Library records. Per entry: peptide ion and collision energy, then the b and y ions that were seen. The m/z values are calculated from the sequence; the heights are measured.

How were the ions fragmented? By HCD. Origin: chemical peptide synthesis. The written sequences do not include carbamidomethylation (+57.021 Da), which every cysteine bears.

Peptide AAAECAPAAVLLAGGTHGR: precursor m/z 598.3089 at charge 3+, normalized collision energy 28
* 143.081 [32] "b_2"
* 175.119 [2] "y_1"
* 214.119 [23] "b_3"
* 232.140 [4] "y_2"
* 292.649 [3] "y_6++"
* 328.167 [6] "y_7++"
* 343.161 [11] "b_4"
* 369.199 [4] "y_3"
* 384.709 [7] "y_8++"
* 441.251 [5] "y_9++"
* 470.247 [3] "y_4"
* 490.785 [3] "y_10++"
* 503.192 [6] "b_5"
* 526.304 [3] "y_11++"
* 527.268 [13] "y_5"
* 561.823 [2] "y_12++"
* 574.229 [5] "b_6"
* 584.290 [55] "y_6"
* 610.349 [100] "y_13++"
* 645.867 [42] "y_14++"
* 655.327 [49] "y_7"
* 671.282 [2] "b_7"
* 725.883 [55] "y_15++"
* 742.319 [2] "b_8"
* 768.411 [32] "y_8"
* 781.393 [8] "b_17++"
* 790.404 [19] "y_16++"
* 813.356 [8] "b_9"
* 825.923 [18] "y_17++"
* 861.441 [1] "y_18++"
* 881.495 [25] "y_9"
* 912.424 [13] "b_10"
* 980.564 [9] "y_10"
* 1025.508 [5] "b_11"
* 1051.601 [5] "y_11"
* 1122.638 [2] "y_12"
* 1219.691 [13] "y_13"

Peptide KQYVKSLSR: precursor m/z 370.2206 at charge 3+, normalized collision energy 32
* 175.119 [35] "y_1"
* 257.161 [3] "b_2"
* 262.151 [28] "y_2"
* 295.685 [5] "y_5++"
* 375.235 [26] "y_3"
* 420.224 [6] "b_3"
* 426.751 [3] "y_7++"
* 462.267 [100] "y_4"
* 519.293 [4] "b_4"
* 590.362 [34] "y_5"
* 689.430 [17] "y_6"
* 852.494 [2] "y_7"

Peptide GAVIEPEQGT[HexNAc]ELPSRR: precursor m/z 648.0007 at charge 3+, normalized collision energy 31
* 129.066 [2] "b_2"
* 175.119 [2] "y_1"
* 228.134 [24] "b_3"
* 341.218 [5] "b_4"
* 470.261 [3] "b_5"
* 515.305 [1] "y_4"
* 623.823 [5] "y_9++"
* 628.389 [1] "y_5"
* 688.344 [2] "y_10++"
* 736.871 [100] "y_11++"
* 801.392 [44] "y_12++"
* 857.934 [50] "y_13++"
* 907.468 [5] "y_14++"

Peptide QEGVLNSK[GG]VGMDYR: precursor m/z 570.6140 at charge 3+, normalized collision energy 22
* 175.119 [3] "y_1"
* 258.108 [10] "b_2"
* 292.628 [1] "y_4++"
* 315.130 [1] "b_3"
* 321.139 [4] "y_5++"
* 338.182 [34] "y_2"
* 370.673 [8] "y_6++"
* 414.198 [5] "b_4"
* 453.209 [10] "y_3"
* 485.751 [4] "b_8++"
* 491.742 [7] "y_7++"
* 527.282 [9] "b_5"
* 535.258 [20] "y_8++"
* 563.796 [1] "b_10++"
* 584.250 [12] "y_4"
* 592.280 [22] "y_9++"
* 641.271 [100] "y_5"
* 648.822 [53] "y_10++"
* 686.830 [8] "b_12++"
* 698.356 [2] "y_11++"
* 726.867 [28] "y_12++"
* 728.357 [7] "b_7"
* 740.340 [50] "y_6"
* 791.388 [5] "y_13++"
* 970.495 [1] "b_8"
* 982.477 [2] "y_7"
* 1069.510 [2] "y_8"

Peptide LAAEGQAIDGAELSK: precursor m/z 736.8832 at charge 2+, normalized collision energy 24
* 147.113 [6] "y_1"
* 185.128 [26] "b_2"
* 234.145 [15] "y_2"
* 256.166 [20] "b_3"
* 347.229 [11] "y_3"
* 385.208 [21] "b_4"
* 442.230 [6] "b_5"
* 476.271 [6] "y_4"
* 516.272 [2] "y_10++"
* 547.309 [5] "y_5"
* 570.288 [18] "b_6"
* 604.330 [15] "y_6"
* 609.304 [11] "y_12++"
* 641.325 [27] "b_7"
* 644.823 [32] "y_13++"
* 680.341 [6] "y_14++"
* 719.357 [100] "y_7"
* 754.409 [23] "b_8"
* 832.441 [61] "y_8"
* 869.436 [3] "b_9"
* 903.478 [59] "y_9"
* 926.458 [2] "b_10"
* 997.495 [2] "b_11"
* 1031.537 [17] "y_10"
* 1088.558 [56] "y_11"
* 1126.537 [3] "b_12"
* 1217.601 [15] "y_12"
* 1239.622 [6] "b_13"
* 1288.638 [12] "y_13"
* 1326.654 [3] "b_14"

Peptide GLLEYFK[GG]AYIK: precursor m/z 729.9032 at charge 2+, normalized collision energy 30
* 147.113 [19] "y_1"
* 171.113 [20] "b_2"
* 260.197 [16] "y_2"
* 284.197 [27] "b_3"
* 413.239 [17] "b_4"
* 423.260 [14] "y_3"
* 494.297 [23] "y_4"
* 523.787 [8] "y_7++"
* 644.850 [18] "y_9++"
* 736.435 [28] "y_5"
* 883.504 [59] "y_6"
* 1046.567 [100] "y_7"
* 1175.609 [72] "y_8"
* 1288.694 [20] "y_9"

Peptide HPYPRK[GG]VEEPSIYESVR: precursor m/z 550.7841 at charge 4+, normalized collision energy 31
* 175.119 [9] "y_1"
* 235.119 [14] "b_2"
* 274.187 [3] "y_2"
* 327.166 [12] "y_5++"
* 361.219 [31] "y_3"
* 383.708 [1] "y_6++"
* 398.182 [2] "b_3"
* 449.898 [5] "b_10+++"
* 475.751 [3] "y_8++"
* 478.909 [7] "b_11+++"
* 490.262 [57] "y_4"
* 496.775 [2] "b_7++"
* 516.604 [2] "b_12+++"
* 561.296 [5] "b_8++"
* 569.300 [1] "y_13+++"
* 625.817 [22] "b_9++"
* 653.325 [100] "y_5"
* 654.328 [35] "y_11++"
* 674.344 [4] "b_10++"
* 688.357 [2] "y_16+++"
* 717.860 [55] "b_11++"
* 766.409 [19] "y_6"
* 774.402 [25] "b_12++"
* 775.396 [9] "y_12++"
* 853.441 [7] "y_7"
* 855.934 [2] "b_13++"
* 950.494 [2] "y_8"
* 1250.628 [1] "b_9"

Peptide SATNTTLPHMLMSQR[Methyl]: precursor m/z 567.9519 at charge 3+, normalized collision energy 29
* 159.076 [48] "b_2"
* 189.135 [3] "y_1"
* 260.124 [14] "b_3"
* 404.225 [12] "y_3"
* 458.728 [26] "y_7++"
* 475.215 [4] "b_5"
* 507.255 [100] "y_8++"
* 535.266 [27] "y_4"
* 563.797 [20] "y_9++"
* 614.320 [20] "y_10++"
* 648.350 [42] "y_5"
* 664.844 [62] "y_11++"
* 721.866 [44] "y_12++"
* 772.390 [44] "y_13++"
* 779.390 [49] "y_6"
* 916.449 [10] "y_7"
* 1013.502 [99] "y_8"

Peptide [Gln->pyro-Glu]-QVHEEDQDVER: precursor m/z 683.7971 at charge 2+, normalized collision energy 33
* 175.119 [30] "y_1"
* 304.162 [9] "y_2"
* 348.167 [100] "b_3"
* 403.230 [41] "y_3"
* 477.209 [43] "b_4"
* 518.257 [12] "y_4"
* 578.747 [75] "y_9++"
* 606.252 [17] "b_5"
* 646.315 [40] "y_5"
* 721.279 [16] "b_6"
* 761.342 [33] "y_6"
* 849.337 [4] "b_7"
* 890.385 [65] "y_7"
* 964.364 [15] "b_8"
* 1019.428 [78] "y_8"
* 1063.433 [4] "b_9"
* 1156.487 [3] "y_9"
* 1192.475 [2] "b_10"

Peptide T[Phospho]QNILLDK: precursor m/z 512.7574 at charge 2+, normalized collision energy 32
* 147.113 [35] "y_1"
* 262.140 [60] "y_2"
* 310.080 [1] "b_2"
* 375.224 [61] "y_3"
* 422.250 [10] "y_7++"
* 488.308 [74] "y_4"
* 601.392 [66] "y_5"
* 715.435 [100] "y_6"
* 763.375 [2] "b_6"
* 843.493 [40] "y_7"

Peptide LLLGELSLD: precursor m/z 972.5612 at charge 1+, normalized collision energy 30
* 227.175 [100] "b_2"
* 247.129 [19] "y_2"
* 334.161 [13] "y_3"
* 340.259 [34] "b_3"
* 397.281 [19] "b_4"
* 447.245 [10] "y_4"
* 526.324 [98] "b_5"
* 576.288 [3] "y_5"
* 633.309 [5] "y_6"
* 639.408 [18] "b_6"
* 726.440 [22] "b_7"
* 746.393 [10] "y_7"
* 839.524 [3] "b_8"
* 859.477 [2] "y_8"

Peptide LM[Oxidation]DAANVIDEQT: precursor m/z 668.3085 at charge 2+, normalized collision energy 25
* 120.066 [17] "y_1"
* 248.124 [54] "y_2"
* 261.127 [17] "b_2"
* 376.154 [16] "b_3"
* 377.167 [13] "y_3"
* 447.191 [21] "b_4"
* 492.194 [23] "y_4"
* 518.228 [24] "b_5"
* 605.278 [35] "y_5"
* 632.271 [28] "b_6"
* 704.346 [13] "y_6"
* 731.339 [100] "b_7"
* 818.389 [4] "y_7"
* 844.423 [57] "b_8"
* 889.426 [2] "y_8"
* 959.450 [27] "b_9"
* 960.463 [11] "y_9"
* 1088.493 [15] "b_10"
* 1216.551 [3] "b_11"

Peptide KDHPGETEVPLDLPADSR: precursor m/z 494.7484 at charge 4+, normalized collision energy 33
* 175.119 [10] "y_1"
* 244.129 [2] "b_2"
* 262.151 [68] "y_2"
* 273.138 [79] "y_5++"
* 329.680 [2] "y_6++"
* 364.177 [1] "b_10+++"
* 377.178 [12] "y_3"
* 381.188 [11] "b_3"
* 383.180 [3] "b_7++"
* 447.701 [26] "b_8++"
* 448.215 [33] "y_4"
* 492.261 [2] "y_9++"
* 497.235 [45] "b_9++"
* 545.268 [100] "y_5"
* 545.762 [10] "b_10++"
* 602.304 [4] "b_11++"
* 658.352 [7] "y_6"
* 659.817 [12] "b_12++"
* 664.305 [2] "b_6"
* 765.353 [1] "b_7"
* 773.379 [10] "y_7"
* 886.463 [1] "y_8"
* 894.395 [13] "b_8"
* 993.464 [22] "b_9"